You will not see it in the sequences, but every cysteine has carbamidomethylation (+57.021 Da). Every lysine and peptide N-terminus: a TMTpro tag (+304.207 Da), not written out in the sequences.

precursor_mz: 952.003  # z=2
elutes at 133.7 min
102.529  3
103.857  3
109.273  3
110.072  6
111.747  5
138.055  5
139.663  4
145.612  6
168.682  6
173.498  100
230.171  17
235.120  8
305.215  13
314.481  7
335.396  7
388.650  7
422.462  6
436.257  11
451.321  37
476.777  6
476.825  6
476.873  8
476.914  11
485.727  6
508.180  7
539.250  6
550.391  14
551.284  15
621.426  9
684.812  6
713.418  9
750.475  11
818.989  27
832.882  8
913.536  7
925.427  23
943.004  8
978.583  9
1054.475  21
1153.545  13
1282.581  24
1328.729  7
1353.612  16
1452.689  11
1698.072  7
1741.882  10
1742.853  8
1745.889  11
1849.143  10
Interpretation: MDSTAN(deam)EVEAVK [0.98]
Theoretical neutral mass: 1901.9901 Da | Intensity explained: 40% | Cleavages seen: 8 of 11 | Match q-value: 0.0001 | Neutral mass: 1901.991 Da | Residues the ladder does not order: S3-N6
Peak identities: 305.215 = whole tag | 436.257 = b1 | 451.321 = y1 | 550.391 = y2 | 551.284 = b2 | 621.426 = y3 | 750.475 = y4 | 925.427 = b6 | 943.004 = precursor-H2O^2 | 978.583 = y6 | 1054.475 = b7 | 1153.545 = b8 | 1282.581 = b9 | 1353.612 = b10 | 1452.689 = b11

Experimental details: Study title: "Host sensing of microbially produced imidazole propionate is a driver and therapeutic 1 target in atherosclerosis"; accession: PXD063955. The specimen is from Mus musculus. The peptides result from digestion with trypsin. The instrument was Orbitrap Fusion, and the fragmentation method was HCD.